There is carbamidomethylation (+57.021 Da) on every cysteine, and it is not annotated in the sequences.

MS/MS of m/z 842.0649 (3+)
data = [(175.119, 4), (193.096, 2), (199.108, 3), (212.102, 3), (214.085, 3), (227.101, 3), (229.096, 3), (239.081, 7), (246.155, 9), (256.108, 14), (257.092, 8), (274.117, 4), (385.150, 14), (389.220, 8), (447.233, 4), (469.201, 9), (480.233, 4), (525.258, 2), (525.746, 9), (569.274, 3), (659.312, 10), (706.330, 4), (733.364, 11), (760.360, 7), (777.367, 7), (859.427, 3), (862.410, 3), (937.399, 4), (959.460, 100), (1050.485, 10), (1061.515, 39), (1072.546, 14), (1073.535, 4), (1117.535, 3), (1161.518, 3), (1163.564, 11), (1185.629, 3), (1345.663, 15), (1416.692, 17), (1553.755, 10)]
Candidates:
1. WSEPPTCLHACIIPENIMEAR (prob. 99%)
PTMs: only the fixed ones
Formula: C109H170N30O33S3
Monoisotopic mass: 2523.1709 Da
Precursor error: +0.8 ppm
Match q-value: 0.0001
Observed mass: 2523.173 Da
Residues whose order the peaks leave open: W1-S2, P4-L8, N16-E19
Fragment matches: 175.12 is y1 | 199.11 is internal PT | 227.10 is internal EP | 246.16 is y2 | 256.11 is b2-H2O | 274.12 is b2 | 385.15 is b3-H2O | 480.23 is y8 2+ | 569.27 is internal PPTCL | 706.33 is internal PPTCLH | 733.36 is y6 | 862.41 is y7 | 959.46 is y8 | 1061.52 is y18 2+ | 1072.55 is y9 | 1161.52 is b10-H2O | 1185.63 is y10 | 1345.66 is y11 | 1416.69 is y12 | 1553.76 is y13

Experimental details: The digest was prepared with trypsin. Instrument: Q Exactive Plus.